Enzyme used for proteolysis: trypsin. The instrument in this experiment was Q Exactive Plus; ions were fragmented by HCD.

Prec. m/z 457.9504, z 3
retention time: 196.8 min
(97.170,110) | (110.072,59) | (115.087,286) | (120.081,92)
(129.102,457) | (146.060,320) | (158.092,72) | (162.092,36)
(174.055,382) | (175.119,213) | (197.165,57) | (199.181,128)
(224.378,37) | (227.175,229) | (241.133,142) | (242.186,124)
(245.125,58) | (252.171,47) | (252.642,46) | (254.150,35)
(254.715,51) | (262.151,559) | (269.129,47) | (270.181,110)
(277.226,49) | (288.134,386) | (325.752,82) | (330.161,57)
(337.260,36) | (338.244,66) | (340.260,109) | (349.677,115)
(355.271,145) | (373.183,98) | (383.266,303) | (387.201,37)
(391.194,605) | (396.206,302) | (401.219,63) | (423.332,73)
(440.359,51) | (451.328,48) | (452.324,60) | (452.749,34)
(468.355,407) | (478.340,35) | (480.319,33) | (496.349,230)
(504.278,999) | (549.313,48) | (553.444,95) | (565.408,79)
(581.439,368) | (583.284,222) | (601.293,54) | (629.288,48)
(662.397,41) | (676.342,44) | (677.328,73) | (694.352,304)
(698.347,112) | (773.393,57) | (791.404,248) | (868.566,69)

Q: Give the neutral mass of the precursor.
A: Evaluating 3 × (m/z − 1.00728) gives 1370.829 Da.

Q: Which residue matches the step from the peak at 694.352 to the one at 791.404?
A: With a residue mass of 97.053, proline (P) matches the gap of 97.052.

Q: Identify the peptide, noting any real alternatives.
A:
1. LKLLLPW(kyn)LESR, probability 0.90

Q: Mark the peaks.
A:
175.12 y1 +R
262.15 y2 +S
391.19 y3 +E
504.28 y4 +L
252.64 y4(2+)
694.35 y5 +W(kyn)
791.40 y6 +P
396.21 y6(2+)
452.75 y7(2+) +L
242.19 b2 +LK
355.27 b3 +L
468.36 b4 +L
581.44 b5 +L
868.57 b7 +PW(kyn)
158.09 y1-NH3
245.13 y2-NH3
373.18 y3-H2O
676.34 y5-H2O
677.33 y5-NH3
773.39 y6-H2O
387.20 y6-H2O(2+)
337.26 b3-H2O
338.24 b3-NH3
451.33 b4-NH3
440.36 a4
553.44 a5
199.18 int LL-CO
227.18 int LL
288.13 int PW(kyn)
340.26 int LLL
401.22 int LPW(kyn)

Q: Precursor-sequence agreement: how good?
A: Compared with the calculated m/z (457.9501), the error amounts to +0.6 ppm.